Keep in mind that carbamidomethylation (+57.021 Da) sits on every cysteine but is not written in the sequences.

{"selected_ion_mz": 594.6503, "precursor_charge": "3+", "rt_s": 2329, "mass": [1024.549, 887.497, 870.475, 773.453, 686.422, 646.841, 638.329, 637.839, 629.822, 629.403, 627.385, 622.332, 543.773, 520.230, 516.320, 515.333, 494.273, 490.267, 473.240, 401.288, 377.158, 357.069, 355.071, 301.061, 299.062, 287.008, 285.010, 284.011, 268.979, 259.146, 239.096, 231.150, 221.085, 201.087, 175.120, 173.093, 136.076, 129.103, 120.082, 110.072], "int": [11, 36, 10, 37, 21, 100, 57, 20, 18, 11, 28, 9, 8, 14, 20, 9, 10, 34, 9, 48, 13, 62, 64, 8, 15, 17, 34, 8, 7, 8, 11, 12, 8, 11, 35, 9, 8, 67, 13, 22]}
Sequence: KFVDPGNHNSGIDLLR, 0.99
PTMs: none | Mass error: +3.9 ppm | From protein: Claudin domain-containing protein 1 (CLDND1, Q9NY35) | Residues: 118-133 | Protein's organism: Homo sapiens | Precursor neutral mass: 1780.929 Da | Residues the ladder does not order: K1-D4, P5-N7
Assignments: 110.072 is immonium H, 120.082 is immonium F, 175.120 is y1, 259.146 is b2-NH3, 401.288 is y3, 473.240 is b4-NH3, 490.267 is b4, 516.320 is y4, 520.230 is int PGNHN, 629.403 is y5, 637.839 is y12-H2O^2, 638.329 is y12-NH3^2, 646.841 is y12^2, 686.422 is y6, 773.453 is y7, 870.475 is y8-NH3, 887.497 is y8, 1024.549 is y9

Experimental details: Taxonomy: Homo sapiens. Fragmentation technique: HCD.